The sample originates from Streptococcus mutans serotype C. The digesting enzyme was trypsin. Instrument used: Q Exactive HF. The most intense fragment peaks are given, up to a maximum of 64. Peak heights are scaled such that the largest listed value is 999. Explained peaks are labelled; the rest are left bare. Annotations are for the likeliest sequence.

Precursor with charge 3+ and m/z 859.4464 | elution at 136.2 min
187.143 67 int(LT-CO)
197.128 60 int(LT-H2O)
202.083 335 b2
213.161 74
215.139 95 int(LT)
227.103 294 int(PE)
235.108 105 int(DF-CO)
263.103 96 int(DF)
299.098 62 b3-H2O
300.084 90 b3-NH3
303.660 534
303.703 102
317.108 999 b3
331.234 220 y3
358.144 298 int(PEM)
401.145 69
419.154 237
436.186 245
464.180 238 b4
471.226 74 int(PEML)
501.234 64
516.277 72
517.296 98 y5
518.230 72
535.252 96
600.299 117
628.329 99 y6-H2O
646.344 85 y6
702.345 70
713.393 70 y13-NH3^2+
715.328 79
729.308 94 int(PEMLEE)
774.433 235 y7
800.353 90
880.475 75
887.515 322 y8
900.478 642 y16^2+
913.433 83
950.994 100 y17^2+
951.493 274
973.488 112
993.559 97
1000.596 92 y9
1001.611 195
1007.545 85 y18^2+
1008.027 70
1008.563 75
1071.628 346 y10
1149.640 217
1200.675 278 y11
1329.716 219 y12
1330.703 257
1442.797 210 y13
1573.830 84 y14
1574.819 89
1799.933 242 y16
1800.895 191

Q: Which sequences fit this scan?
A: SNDFVLTPEMLEEAILKEGEALK
Certainty: near certain
Looks chimeric with: LPVIENDVLVGLLTEGTIADANPSK, charge 3, m/z 860.14; its peaks: 516.277 (y5); 880.475 (b8); 973.488 (y10); 993.559 (b9); 1149.640 (b11)